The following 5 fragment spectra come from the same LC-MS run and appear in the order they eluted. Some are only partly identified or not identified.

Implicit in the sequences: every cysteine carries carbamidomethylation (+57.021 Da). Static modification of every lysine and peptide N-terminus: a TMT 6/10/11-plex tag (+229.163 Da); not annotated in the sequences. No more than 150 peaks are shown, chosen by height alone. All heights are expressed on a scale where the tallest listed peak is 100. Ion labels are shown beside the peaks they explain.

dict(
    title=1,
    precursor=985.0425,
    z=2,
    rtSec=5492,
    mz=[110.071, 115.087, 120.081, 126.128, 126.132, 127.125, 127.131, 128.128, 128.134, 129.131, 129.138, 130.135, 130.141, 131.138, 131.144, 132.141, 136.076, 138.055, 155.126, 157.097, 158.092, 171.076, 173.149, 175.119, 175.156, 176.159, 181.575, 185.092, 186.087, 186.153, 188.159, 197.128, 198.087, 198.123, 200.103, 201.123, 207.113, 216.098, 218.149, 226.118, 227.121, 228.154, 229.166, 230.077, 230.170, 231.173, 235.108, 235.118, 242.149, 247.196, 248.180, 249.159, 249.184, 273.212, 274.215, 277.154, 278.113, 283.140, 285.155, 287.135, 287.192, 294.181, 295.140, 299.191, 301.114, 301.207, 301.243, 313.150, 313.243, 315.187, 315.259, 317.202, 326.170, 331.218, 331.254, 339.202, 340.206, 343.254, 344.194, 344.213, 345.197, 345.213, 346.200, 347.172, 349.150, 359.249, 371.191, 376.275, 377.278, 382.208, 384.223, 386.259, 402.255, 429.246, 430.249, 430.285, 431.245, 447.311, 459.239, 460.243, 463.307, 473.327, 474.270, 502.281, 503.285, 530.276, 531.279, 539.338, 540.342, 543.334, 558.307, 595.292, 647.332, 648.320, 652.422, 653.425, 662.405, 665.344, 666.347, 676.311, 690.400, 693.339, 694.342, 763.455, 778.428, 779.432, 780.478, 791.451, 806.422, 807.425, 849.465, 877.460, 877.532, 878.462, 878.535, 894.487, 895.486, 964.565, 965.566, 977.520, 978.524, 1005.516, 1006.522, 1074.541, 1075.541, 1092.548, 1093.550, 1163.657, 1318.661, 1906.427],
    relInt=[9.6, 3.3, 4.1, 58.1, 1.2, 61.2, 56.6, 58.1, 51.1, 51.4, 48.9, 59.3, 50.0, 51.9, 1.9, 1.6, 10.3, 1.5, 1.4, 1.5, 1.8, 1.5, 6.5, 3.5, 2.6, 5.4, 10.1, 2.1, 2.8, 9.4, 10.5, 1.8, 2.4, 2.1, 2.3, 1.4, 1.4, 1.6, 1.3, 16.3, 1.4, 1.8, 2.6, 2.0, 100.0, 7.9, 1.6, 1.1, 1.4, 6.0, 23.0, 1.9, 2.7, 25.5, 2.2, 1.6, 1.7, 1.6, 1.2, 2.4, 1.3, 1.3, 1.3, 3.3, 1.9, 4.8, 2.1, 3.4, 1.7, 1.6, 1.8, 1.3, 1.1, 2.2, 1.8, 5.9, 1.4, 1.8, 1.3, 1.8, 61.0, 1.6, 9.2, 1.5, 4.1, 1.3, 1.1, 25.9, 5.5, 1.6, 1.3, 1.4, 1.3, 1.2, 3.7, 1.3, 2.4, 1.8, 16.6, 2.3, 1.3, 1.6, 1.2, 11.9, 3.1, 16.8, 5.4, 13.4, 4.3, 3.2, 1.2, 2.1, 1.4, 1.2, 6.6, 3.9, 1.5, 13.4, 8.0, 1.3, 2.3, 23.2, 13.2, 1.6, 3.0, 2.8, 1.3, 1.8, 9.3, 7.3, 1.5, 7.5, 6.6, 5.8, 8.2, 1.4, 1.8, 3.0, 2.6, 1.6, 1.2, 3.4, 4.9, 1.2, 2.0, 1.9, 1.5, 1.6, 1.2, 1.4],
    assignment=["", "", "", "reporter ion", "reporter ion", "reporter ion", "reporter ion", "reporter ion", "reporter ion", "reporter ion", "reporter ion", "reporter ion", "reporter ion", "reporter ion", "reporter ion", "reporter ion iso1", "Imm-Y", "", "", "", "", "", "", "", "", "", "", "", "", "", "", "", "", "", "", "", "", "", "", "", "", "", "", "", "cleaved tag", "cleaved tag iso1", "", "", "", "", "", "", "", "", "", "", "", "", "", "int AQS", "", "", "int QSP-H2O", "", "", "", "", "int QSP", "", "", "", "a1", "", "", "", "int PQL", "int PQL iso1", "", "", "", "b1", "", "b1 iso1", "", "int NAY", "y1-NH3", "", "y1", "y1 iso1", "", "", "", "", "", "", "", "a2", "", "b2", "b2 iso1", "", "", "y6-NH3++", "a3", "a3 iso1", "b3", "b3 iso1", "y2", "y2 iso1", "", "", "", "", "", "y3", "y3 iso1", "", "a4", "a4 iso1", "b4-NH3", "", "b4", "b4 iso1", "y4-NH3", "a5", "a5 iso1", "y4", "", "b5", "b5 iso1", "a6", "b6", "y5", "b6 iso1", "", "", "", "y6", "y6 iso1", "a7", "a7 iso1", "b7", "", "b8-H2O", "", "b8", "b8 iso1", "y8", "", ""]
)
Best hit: N[Deamidated]NAYLAQSPQLYK [medium]; NN[Deamidated]AYLAQSPQLYK [very low]

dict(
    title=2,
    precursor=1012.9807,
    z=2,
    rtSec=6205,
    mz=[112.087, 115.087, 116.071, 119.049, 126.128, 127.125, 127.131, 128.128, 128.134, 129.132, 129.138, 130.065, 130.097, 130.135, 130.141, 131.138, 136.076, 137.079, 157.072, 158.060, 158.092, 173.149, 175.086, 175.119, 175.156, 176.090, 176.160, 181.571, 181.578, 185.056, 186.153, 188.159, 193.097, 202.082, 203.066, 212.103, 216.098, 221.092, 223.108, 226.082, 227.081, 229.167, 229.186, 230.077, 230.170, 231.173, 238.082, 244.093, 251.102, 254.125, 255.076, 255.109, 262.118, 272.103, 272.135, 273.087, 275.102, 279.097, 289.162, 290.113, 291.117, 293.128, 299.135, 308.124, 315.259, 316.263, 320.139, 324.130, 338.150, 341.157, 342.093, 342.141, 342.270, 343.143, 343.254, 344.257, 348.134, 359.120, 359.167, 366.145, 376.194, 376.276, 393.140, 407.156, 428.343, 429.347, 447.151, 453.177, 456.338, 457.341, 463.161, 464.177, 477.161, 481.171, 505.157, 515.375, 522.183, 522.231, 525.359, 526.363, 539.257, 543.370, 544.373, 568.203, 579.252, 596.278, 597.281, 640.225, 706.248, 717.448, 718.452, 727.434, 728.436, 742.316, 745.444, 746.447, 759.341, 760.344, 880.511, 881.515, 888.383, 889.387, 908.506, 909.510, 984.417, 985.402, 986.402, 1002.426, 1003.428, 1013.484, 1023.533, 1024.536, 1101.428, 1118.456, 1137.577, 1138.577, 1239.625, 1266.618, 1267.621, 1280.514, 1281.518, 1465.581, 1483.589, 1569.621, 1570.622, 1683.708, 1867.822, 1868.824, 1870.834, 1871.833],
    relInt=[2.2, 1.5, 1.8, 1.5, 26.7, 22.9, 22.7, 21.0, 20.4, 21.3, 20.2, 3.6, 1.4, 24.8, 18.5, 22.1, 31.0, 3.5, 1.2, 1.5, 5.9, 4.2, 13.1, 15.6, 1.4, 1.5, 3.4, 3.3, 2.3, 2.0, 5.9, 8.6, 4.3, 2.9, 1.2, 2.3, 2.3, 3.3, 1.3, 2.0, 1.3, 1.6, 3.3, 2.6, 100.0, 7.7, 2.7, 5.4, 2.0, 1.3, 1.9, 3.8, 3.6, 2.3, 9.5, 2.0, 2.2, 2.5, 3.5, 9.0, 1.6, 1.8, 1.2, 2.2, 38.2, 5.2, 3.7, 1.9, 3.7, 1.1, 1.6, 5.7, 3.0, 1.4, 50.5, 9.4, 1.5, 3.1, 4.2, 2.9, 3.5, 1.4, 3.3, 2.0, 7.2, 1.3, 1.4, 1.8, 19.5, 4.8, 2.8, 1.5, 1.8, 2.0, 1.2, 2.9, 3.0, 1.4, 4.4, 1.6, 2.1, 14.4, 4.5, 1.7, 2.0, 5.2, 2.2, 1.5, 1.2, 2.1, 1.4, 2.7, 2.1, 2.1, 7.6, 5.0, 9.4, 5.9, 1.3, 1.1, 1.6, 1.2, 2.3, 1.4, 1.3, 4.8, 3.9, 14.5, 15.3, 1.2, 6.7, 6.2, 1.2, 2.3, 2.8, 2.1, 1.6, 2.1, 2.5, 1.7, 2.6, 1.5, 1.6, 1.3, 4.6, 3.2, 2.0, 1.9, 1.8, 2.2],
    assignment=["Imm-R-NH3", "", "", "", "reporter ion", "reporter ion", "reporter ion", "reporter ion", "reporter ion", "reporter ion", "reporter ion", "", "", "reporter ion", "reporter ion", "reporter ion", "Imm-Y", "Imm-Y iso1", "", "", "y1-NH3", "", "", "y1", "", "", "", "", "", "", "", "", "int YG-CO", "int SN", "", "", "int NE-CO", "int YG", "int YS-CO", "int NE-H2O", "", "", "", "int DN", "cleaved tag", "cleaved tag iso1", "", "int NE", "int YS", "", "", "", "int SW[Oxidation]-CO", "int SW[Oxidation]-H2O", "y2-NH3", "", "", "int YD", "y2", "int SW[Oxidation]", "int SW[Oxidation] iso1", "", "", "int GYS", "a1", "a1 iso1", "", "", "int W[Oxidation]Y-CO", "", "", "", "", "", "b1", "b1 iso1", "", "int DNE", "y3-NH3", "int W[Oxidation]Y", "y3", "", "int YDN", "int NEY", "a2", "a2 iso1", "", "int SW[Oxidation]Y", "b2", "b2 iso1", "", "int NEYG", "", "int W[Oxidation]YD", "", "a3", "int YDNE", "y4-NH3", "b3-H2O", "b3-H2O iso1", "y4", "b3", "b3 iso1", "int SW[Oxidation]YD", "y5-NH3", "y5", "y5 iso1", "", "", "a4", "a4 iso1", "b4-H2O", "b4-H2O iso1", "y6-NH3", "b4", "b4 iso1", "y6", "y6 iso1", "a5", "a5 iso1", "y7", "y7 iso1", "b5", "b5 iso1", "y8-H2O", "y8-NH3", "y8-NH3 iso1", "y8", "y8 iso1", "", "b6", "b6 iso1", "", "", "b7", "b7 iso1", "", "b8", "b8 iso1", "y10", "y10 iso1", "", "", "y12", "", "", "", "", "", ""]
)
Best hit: LISW[Oxidation]YDNEYGYSNR [fairly high]

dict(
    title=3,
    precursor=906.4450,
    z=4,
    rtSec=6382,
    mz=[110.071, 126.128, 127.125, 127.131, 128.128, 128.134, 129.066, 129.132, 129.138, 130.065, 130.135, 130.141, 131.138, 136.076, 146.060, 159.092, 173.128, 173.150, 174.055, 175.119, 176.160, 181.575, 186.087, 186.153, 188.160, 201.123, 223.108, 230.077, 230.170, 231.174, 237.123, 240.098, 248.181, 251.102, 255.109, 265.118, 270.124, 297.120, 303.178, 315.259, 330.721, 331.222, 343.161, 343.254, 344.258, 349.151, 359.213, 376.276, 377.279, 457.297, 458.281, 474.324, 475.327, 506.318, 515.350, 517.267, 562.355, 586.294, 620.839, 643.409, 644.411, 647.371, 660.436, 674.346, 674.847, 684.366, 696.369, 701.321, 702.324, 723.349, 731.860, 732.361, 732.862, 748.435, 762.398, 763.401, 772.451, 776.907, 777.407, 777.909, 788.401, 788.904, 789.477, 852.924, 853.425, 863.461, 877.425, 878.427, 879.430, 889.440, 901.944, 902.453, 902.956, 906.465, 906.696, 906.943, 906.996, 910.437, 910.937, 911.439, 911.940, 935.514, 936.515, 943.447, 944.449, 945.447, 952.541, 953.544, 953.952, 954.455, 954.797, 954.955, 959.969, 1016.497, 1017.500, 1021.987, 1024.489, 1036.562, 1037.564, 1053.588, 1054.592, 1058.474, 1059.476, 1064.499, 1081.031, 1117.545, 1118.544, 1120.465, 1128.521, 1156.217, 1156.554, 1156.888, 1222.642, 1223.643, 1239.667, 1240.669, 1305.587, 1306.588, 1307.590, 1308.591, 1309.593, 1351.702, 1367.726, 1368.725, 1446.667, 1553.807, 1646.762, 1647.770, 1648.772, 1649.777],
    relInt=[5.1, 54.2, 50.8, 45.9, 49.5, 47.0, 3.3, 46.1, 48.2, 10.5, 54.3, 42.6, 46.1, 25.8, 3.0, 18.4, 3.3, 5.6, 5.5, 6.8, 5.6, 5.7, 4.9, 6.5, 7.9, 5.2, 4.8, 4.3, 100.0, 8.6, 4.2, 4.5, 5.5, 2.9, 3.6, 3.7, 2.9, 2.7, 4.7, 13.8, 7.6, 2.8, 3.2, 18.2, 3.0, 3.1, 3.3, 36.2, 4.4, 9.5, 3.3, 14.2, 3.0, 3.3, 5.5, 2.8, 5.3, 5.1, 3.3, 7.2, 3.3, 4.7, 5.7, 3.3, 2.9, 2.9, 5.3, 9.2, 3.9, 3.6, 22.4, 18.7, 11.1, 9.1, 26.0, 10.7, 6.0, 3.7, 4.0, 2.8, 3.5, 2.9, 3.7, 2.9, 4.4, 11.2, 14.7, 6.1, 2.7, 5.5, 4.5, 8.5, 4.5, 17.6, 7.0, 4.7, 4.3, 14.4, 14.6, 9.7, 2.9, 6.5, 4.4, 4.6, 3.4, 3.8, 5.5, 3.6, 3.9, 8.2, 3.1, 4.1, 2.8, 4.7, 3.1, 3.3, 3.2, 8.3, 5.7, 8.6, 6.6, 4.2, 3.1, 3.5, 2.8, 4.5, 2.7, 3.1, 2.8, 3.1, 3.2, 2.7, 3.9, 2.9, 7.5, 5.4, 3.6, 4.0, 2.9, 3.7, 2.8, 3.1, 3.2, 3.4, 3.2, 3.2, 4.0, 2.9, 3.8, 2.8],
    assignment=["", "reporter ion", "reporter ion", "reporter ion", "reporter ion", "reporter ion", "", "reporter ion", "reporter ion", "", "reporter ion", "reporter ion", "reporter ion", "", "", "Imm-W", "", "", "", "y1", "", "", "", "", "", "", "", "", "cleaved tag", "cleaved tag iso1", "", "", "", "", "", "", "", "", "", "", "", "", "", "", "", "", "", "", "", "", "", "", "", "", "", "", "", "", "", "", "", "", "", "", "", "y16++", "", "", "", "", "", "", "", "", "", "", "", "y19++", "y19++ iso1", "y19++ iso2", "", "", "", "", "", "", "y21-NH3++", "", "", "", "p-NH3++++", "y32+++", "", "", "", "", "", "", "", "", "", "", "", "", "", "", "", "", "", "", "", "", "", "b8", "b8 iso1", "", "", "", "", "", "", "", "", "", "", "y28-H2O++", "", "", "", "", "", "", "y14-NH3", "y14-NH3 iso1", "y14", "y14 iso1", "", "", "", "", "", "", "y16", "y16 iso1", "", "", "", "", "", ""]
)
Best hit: MGASDPEVAPWAPGGAAGM[Oxidation]AGAGAGAGARGGAPAGVEAR via the M+1 peak [very low]; MGASDPEVAPWAP[Oxidation]GGAAGMAGAGAGAGARGGAPAGVEAR via the M+1 peak [very low]; MGASDPEVAPW[Oxidation]APGGAAGMAGAGAGAGARGGAPAGVEAR via the M+1 peak [very low]; M[Oxidation]GASDPEVAPWAPGGAAGMAGAGAGAGARGGAPAGVEAR via the M+1 peak [very low]

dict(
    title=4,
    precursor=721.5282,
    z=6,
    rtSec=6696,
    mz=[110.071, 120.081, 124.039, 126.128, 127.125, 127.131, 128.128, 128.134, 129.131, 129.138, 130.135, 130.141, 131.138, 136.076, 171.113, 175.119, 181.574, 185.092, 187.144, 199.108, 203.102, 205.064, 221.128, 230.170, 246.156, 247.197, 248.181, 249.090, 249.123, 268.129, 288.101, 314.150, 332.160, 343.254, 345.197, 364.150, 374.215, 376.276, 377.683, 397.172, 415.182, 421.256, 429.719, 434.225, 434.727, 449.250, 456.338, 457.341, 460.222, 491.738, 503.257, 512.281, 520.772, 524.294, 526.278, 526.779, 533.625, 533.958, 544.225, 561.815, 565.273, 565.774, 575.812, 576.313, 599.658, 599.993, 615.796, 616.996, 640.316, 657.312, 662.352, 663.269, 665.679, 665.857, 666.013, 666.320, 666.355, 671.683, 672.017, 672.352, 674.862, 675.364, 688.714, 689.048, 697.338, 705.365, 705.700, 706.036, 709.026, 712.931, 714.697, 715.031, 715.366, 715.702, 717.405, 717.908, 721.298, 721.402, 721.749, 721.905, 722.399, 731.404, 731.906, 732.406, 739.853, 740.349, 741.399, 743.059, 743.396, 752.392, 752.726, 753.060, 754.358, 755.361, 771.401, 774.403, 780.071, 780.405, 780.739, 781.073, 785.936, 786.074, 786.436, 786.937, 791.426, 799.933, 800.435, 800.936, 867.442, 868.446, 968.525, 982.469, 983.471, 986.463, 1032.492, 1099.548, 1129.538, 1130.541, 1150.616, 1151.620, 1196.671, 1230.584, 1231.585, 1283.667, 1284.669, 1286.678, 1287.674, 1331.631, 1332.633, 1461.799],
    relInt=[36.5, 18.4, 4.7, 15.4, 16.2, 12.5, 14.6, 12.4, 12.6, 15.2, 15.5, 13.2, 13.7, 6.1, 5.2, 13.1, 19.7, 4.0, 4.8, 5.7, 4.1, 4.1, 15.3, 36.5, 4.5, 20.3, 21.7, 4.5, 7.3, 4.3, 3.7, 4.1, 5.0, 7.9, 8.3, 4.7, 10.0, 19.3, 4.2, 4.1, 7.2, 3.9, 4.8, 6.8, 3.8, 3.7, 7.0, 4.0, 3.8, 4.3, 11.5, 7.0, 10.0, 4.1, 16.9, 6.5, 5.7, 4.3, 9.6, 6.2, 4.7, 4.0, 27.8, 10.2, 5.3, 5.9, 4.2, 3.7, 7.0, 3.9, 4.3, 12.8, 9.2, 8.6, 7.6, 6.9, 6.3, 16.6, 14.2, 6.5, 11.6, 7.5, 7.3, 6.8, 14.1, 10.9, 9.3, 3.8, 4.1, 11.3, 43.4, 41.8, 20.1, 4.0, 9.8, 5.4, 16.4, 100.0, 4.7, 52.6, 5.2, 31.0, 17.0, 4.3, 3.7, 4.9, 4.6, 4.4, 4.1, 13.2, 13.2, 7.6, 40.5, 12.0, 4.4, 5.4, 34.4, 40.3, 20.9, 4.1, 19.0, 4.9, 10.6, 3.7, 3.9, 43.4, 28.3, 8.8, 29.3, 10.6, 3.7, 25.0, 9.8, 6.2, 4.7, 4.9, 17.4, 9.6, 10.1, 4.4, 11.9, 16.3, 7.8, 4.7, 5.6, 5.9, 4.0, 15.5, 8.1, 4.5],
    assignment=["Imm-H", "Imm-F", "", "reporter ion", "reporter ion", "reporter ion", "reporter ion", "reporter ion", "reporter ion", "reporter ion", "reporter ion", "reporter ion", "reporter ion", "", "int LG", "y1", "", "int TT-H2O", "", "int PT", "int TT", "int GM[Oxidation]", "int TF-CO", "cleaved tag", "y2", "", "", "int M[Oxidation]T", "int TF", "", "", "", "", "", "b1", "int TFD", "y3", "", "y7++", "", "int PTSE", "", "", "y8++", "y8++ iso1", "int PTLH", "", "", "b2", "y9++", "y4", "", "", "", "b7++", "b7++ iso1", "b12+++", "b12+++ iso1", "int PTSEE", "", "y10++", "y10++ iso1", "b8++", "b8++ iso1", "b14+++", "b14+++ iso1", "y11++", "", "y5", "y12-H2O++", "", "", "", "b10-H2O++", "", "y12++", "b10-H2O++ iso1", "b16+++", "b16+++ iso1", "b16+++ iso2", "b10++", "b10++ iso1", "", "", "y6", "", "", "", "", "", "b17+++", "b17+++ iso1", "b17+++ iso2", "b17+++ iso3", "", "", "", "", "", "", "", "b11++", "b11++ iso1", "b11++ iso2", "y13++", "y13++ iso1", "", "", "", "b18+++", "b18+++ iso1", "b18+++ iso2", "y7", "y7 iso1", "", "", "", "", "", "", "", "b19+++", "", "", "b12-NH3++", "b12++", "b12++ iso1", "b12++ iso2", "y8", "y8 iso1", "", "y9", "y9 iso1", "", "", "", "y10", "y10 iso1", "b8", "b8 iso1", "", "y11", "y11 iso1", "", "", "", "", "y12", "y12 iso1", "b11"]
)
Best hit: DDRLGQHVPTLHPTSEELTIAGM[Oxidation]TFTTFDLGGHEQAR via the M+1 peak [fairly high]; DDRLGQHVPTLHP[Oxidation]TSEELTIAGMTFTTFDLGGHEQAR via the M+1 peak [very low]

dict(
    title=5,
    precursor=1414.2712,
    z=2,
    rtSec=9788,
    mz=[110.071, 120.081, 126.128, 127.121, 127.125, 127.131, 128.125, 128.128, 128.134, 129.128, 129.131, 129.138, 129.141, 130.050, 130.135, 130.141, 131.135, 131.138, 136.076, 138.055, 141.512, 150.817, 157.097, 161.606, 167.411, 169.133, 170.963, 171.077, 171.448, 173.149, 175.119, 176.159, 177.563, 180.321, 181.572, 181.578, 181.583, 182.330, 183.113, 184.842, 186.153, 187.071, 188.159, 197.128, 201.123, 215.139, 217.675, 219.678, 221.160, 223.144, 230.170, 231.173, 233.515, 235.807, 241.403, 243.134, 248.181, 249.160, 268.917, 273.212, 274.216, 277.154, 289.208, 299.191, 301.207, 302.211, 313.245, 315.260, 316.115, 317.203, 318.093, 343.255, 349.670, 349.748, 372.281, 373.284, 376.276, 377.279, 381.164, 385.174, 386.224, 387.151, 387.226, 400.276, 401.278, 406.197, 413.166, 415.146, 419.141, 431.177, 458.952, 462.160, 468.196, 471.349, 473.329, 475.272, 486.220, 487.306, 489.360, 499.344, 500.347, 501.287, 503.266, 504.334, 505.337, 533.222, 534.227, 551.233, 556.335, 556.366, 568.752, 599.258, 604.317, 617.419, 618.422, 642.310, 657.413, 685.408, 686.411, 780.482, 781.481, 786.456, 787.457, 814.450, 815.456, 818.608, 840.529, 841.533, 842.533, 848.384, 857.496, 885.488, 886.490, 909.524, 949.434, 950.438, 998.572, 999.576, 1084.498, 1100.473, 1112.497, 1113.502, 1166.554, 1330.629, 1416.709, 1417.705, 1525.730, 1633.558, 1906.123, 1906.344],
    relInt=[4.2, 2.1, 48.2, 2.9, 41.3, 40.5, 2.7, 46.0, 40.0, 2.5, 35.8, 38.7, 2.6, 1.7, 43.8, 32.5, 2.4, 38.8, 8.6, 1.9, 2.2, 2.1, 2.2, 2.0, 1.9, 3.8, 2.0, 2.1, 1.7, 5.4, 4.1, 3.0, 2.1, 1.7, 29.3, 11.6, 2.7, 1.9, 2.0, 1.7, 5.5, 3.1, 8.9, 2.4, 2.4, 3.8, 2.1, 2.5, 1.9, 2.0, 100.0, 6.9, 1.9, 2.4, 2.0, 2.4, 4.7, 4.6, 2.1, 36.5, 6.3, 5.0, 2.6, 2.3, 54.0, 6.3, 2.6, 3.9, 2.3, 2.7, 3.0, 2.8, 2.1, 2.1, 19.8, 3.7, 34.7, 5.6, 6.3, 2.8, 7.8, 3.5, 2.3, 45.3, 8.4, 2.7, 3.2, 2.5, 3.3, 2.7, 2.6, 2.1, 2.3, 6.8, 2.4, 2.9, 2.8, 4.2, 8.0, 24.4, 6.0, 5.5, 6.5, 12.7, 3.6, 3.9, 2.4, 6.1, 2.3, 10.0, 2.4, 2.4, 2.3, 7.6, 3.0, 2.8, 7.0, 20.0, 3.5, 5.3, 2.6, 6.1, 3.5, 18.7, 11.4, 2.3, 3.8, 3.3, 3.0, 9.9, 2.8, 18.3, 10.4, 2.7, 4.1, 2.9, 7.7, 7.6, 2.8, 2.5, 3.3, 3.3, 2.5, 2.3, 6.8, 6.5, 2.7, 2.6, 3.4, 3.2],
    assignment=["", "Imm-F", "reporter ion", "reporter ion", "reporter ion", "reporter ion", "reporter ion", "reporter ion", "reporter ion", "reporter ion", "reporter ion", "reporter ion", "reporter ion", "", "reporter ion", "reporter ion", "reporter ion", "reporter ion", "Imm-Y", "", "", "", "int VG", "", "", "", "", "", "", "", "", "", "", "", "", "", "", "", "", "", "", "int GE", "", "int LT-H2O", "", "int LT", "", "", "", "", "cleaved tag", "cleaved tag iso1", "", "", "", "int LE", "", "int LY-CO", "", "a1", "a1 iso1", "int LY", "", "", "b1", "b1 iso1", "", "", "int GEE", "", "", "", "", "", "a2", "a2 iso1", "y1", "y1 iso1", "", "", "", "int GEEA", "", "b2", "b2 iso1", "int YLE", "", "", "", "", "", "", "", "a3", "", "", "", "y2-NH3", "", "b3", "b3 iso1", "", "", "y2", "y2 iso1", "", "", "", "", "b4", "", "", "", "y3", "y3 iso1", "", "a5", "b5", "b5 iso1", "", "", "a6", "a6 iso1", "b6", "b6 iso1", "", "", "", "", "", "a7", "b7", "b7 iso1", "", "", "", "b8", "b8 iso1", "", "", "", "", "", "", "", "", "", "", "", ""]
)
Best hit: AVVGEEALTSEDLLYLEFLQK via the M+2 peak [fairly high]

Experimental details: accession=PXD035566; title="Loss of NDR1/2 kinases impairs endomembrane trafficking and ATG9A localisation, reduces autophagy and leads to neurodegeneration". The sample material stems from Mus musculus. Recorded for this sample: strain: C57BL/6J background; material: hippocampus; time: postnatal day 20; extract: total proteome (phospho-enrichment flow-through), high-pH reversed-phase fraction; tmt mix: 5 control and 5 Ndr1/2 double knockout hippocampi; fraction: high-pH fraction 4. The sample was digested using trypsin. Peptides were fragmented with HCD and the spectra were recorded on Orbitrap Eclipse.